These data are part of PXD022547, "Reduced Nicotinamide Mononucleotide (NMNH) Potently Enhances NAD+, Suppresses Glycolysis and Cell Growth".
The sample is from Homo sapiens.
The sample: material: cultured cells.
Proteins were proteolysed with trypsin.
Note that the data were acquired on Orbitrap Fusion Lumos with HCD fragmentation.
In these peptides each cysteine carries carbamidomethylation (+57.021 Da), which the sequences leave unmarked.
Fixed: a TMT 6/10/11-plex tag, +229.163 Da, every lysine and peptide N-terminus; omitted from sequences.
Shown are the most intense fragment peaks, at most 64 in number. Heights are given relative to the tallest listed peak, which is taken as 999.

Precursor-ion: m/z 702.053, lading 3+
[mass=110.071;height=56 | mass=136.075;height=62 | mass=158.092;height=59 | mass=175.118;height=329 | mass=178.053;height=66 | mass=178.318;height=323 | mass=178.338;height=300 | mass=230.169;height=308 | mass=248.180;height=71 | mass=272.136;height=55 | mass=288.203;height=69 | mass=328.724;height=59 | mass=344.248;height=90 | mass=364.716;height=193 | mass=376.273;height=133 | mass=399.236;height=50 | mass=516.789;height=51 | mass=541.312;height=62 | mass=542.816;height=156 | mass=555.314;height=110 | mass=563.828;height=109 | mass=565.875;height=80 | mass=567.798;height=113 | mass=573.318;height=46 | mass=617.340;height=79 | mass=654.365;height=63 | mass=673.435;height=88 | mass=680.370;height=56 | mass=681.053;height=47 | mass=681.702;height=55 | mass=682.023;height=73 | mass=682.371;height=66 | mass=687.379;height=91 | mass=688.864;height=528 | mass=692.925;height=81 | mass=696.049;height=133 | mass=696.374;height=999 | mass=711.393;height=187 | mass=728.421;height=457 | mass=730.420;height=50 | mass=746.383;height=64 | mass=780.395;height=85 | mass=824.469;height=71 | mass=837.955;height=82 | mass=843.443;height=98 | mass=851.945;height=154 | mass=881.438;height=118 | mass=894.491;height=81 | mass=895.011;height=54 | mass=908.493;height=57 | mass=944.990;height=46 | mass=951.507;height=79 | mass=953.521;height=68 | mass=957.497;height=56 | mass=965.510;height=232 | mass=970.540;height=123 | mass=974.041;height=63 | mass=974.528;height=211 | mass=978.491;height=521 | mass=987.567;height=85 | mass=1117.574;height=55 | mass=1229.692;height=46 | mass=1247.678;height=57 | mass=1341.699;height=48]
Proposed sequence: RNLDIERPTYTNLNR
Match confidence: 99%
Modified residues: only the fixed ones; Share of listed intensity explained: 63%; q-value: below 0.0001; Precursor neutral mass: 2103.137 Da
Fragment annotation: 136.08: imm. Y; 158.09: y1-NH3; 175.12: y1; 230.17: cleaved tag; 272.14: y2-NH3; 364.72: b4 2+; 555.31: b7-NH3 2+; 563.83: b7 2+; 567.80: y9 2+; 617.34: y5; 654.37: b9-NH3 2+; 688.86: y11 2+; 696.05: precursor-H2O 3+; 696.37: precursor-NH3 3+; 711.39: b4-NH3; 728.42: b4; 746.38: y12 2+; 780.40: y6; 824.47: b5-NH3; 843.44: b12-NH3 2+; 851.95: b12 2+; 881.44: y7; 908.49: b13 2+; 953.52: b6-NH3; 965.51: b14 2+; 970.54: b6; 978.49: y8; 1117.57: y9-NH3